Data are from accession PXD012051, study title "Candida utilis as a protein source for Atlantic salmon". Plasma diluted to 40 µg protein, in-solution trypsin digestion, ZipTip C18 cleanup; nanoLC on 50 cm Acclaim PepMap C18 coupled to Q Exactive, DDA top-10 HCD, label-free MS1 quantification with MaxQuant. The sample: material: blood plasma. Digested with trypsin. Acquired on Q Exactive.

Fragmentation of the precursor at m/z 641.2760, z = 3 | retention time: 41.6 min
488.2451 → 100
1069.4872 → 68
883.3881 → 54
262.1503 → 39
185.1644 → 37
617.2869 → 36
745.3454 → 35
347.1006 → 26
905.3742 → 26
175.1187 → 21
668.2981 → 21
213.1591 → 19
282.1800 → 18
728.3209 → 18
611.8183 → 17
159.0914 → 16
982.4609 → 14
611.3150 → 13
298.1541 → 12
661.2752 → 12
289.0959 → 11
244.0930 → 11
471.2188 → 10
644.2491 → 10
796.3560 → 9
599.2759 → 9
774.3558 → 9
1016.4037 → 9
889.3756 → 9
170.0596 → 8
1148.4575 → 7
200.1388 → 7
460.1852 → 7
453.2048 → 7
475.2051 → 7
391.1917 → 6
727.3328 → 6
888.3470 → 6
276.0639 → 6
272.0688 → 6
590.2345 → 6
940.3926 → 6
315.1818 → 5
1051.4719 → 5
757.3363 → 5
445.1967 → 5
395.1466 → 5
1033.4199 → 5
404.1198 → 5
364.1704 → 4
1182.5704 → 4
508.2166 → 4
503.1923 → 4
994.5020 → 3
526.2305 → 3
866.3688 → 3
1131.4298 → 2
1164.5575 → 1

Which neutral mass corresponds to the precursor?
1920.806 Da [(m/z − 1.00728) × 3].

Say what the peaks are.
mz,ion
175.1187,y1
262.1503,y2
391.1917,y3
488.2451,y4
617.2869,y5
745.3454,y6
905.3742,y7
1033.4199,y8
1148.4575,y9
315.1818,b2
475.2051,b3
590.2345,b4
661.2752,b5
774.3558,b6
889.3756,b7
445.1967,b7^2+
471.2188,y4-NH3
599.2759,y5-H2O
727.3328,y6-H2O
728.3209,y6-NH3
364.1704,y6-H2O^2+
888.3470,y7-NH3
1016.4037,y8-NH3
508.2166,y8-H2O^2+
1131.4298,y9-NH3
298.1541,b2-NH3
644.2491,b5-NH3
757.3363,b6-NH3
244.0930,int(DQ)
276.0639,int(C[Carbamidomethyl]D)
289.0959,int(QC[Carbamidomethyl])
347.1006,int(C[Carbamidomethyl]DA)
404.1198,int(DQC[Carbamidomethyl])
460.1852,int(C[Carbamidomethyl]DAI)
159.0914,immonium W

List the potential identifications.
WKC[Carbamidomethyl]DAIDQC[Carbamidomethyl]QEPESR 99%
Further peaks fit a co-eluting peptide: VLSVSQSQYDR (2+, m/z 641.32): b2 213.1591, y3 453.2048, y5 668.2981, y6 796.3560, y7 883.3881, y8 982.4609, y9 1069.4872, y10 1182.5704